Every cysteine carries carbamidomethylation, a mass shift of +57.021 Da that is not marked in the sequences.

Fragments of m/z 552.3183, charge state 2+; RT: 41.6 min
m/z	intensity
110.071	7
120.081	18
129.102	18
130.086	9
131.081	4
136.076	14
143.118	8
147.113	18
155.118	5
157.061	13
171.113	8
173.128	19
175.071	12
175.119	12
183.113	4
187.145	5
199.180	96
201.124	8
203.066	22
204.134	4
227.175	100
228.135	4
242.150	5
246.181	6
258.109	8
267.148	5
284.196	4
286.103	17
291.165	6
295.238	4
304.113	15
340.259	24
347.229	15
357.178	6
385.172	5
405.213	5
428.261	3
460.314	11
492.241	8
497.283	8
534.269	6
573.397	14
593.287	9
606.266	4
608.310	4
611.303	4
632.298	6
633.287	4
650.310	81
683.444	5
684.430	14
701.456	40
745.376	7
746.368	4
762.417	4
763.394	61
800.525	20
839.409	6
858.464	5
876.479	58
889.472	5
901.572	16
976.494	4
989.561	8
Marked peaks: 129.102 (y1-H2O), 130.086 (y1-NH3), 147.113 (y1), 175.071 (a2), 203.066 (b2), 246.181 (y2), 286.103 (b3-H2O), 304.113 (b3), 347.229 (y3), 385.172 (b4-H2O), 460.314 (y4), 573.397 (y5), 683.444 (y6-H2O), 684.430 (y6-NH3), 701.456 (y6), 800.525 (y7), 858.464 (b8), 901.572 (y8)
Leading candidate: SDTVQLLTVK, almost certain
Precursor mass error: -1.2 ppm | Share of listed intensity explained: 28% | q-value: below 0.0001 | Source protein: A-kinase anchor protein 12 (Akap12, Q9WTQ5) | Measured neutral mass: 1102.622 Da | Residues whose order the peaks leave open: S1-D2

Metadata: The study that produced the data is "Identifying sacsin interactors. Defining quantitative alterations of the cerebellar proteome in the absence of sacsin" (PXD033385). The study's record names Homo sapiens and Mus musculus. The sample: strain: C57BL/6; material: cerebellum; genotype: wild type; extract: whole tissue lysate (8 M urea); method: Orbitrap Exploris 480. Digested with trypsin. The fragmentation method was HCD.